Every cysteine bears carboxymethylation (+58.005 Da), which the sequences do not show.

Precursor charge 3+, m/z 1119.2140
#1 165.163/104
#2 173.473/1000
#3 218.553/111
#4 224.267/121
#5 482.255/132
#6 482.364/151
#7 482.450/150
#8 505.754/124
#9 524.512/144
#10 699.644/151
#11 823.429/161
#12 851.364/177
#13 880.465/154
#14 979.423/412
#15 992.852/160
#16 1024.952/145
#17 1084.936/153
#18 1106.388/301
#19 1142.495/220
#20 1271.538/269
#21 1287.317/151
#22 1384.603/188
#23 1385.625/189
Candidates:
  VLGAHILGPGAGEMVNEAALALEYGASCEDIAR, probability 0.60
Precursor neutral mass: 3354.620 Da
Explained peaks:
823.429,b17++
851.364,y7
979.423,y9
1142.495,y10
1271.538,y11
1384.603,y12

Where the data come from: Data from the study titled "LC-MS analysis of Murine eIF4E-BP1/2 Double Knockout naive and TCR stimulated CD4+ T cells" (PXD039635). Sample: Mus musculus. Experimental condition: material: CD4+ T cells. Cleavage enzyme: trypsin. Measurements were performed with Orbitrap Fusion as the instrument.